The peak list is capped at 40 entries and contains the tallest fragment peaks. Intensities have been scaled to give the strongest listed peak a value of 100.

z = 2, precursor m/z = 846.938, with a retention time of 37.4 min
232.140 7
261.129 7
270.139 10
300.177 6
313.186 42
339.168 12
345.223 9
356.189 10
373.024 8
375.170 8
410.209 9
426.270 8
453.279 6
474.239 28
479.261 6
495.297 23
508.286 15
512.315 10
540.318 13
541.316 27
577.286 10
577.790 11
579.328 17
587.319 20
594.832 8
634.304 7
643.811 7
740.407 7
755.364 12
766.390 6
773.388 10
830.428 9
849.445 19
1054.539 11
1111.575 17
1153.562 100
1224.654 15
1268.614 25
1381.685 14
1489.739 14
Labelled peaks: 232.140: y2 | 345.223: y3 | 508.286: y4 | 579.328: y5 | 1153.562: y10 | 577.286: y10++ | 634.304: y11++ | 313.186: b3 | 426.270: b4 | 540.318: b5 | 512.315: a5 | 356.189: internal QLN | 577.790: y10++ isotope
Match: AIQLNPQYDAAYIGR
Conf.: high, 99%
Formula: C76H117N21O23
Calculated monoisotopic mass: 1691.8631 Da
Intensity explained: 43%
Protein: TPR domain protein (BruAb2_0269, Q579I1)
Observed mass: 1691.861 Da
Stretches of unproven order: A1-Q3, P6-A10, G14-R15

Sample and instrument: Sample organism: Brucella abortus. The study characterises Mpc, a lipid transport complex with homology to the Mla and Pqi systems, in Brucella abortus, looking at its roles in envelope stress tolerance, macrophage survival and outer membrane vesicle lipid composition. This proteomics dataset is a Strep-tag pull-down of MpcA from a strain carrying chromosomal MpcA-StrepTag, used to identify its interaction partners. Experimental condition: material: cell lysate; extract: Strep-tag affinity pull-down of MpcA (MagStrep XT beads). Proteolytic enzyme: trypsin. Instrument for these spectra: timsTOF Pro.